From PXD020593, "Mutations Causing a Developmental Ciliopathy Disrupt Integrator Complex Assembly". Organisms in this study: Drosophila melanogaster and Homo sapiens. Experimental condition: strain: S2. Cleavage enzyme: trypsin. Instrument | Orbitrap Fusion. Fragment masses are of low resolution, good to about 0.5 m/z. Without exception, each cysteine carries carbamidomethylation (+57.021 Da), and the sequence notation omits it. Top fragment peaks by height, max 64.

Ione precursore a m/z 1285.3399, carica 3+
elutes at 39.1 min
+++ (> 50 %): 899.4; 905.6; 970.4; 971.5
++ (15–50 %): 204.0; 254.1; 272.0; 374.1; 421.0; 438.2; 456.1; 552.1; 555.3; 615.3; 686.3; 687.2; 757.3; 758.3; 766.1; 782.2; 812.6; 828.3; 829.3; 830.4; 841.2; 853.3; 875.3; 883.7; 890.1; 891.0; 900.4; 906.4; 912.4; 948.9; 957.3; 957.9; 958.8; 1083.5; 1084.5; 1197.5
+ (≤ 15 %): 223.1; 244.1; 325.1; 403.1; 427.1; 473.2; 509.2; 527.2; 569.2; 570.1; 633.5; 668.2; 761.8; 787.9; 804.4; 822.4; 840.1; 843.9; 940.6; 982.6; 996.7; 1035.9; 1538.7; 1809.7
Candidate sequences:
* SYTSMPVVHPININVNFMPSSPSASLLAAAAAAAVAVGK	0.90
Chemical formula: C172H277N45O51S2
Calculated monoisotopic mass: 3852.9907 Da
Mass error: +1.9 ppm
Bond coverage: 14 of 38
Precursor neutral mass: 3852.998 Da
Identified fragments:
y2: 204.0
y4: 374.1
b4-H2O: 421.0
y5-NH3: 456.1
y5: 473.2
y6-NH3: 527.2
b5-H2O: 552.1
y7: 615.3
y8-H2O: 668.2
y8: 686.3
y9: 757.3
b7: 766.1
y19-H2O++: 804.4
y10: 828.3
y10 isotope: 829.3
y11: 899.4
y11 isotope: 900.4
y21++: 905.6
b17++: 957.3
y12: 970.4
y23-NH3++ or y23-H2O++: 1035.9
y13: 1083.5
y13 isotope: 1084.5
y18: 1538.7